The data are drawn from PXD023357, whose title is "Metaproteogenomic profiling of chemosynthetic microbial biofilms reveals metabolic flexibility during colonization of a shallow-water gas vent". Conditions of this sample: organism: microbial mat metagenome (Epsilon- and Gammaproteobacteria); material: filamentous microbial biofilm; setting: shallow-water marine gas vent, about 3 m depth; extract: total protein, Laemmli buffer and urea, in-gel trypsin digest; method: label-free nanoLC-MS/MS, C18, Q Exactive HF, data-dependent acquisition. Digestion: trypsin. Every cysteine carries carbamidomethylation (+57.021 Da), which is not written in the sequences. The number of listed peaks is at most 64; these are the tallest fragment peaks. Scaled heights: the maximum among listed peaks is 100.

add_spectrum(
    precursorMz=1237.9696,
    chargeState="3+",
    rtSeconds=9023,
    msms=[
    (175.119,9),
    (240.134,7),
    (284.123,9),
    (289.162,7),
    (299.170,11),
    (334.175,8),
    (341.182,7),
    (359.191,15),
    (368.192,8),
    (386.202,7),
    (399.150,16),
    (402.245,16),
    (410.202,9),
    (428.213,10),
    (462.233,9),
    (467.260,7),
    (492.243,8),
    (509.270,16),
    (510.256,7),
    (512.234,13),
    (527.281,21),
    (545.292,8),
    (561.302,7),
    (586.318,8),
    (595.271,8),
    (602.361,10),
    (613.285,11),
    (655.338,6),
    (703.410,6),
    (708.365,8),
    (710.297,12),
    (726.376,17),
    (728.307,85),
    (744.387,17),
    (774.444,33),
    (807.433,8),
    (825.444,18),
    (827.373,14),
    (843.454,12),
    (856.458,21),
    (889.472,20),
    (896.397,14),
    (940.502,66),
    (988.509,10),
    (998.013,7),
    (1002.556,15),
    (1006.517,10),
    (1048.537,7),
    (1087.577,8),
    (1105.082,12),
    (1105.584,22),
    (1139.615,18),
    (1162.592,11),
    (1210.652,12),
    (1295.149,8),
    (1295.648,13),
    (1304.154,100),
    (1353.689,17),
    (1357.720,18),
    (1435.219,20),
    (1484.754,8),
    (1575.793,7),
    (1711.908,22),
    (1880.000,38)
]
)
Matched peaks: 1304.154 [y25^2]; 940.502 [y18^2]; 1880.000 [y18]; 774.444 [y7]; 1711.908 [y16]; 1105.584 [b11]; 856.458 [y16^2]; 527.281 [b6-H2O]; 1435.219 [y27^2]; 889.472 [y8]; 1357.720 [y12]; 825.444 [b9-H2O]; 1139.615 [y10]; 726.376 [b8-H2O]; 744.387 [b8]; 1353.689 [y26^2]; 402.245 [y3]; 399.150 [internal PADD]; 359.191 [b4]; 1002.556 [y9]; 1295.648 [y25-NH3^2]; 512.234 [internal PADDL]; 1210.652 [y11]; 843.454 [b9]; 1105.082 [y21^2]; 1162.592 [y22^2]; 299.170 [internal VQA]; 613.285 [internal PADDLT]; 602.361 [y5]; 428.213 [b5-H2O]; 988.509 [b10-H2O]; 1006.517 [b10]; 284.123 [internal PAD]; 175.119 [y1]; 462.233 [internal QAVY]; 1087.577 [b11-H2O]; 1484.754 [y28^2]; 334.175 [internal AVY]; 545.292 [b6]; 1295.149 [y25-H2O^2]; 561.302 [y10-H2O^2]; 240.134 [b3-H2O]; 341.182 [b4-H2O]; 289.162 [y2]; 1048.537 [y20^2]; 998.013 [y19^2]; 386.202 [internal SVQA]; 1575.793 [y30-NH3^2]; 703.410 [y6]; 655.338 [b7-H2O]
Sequences that fit: {"GSITSVQAVYVPADDLTDPAPASVFAHLDATTVLNR": "99%"}
Mods: none | Calculated mass: 3710.8792 Da | Matched intensity: 79% | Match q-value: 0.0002 | Precursor neutral mass: 3710.887 Da | Order not fixed by the main ion series: G1-T4, S5-V6, Q7-A8, P12-D14, P19-A20, P21-V24, T32-V33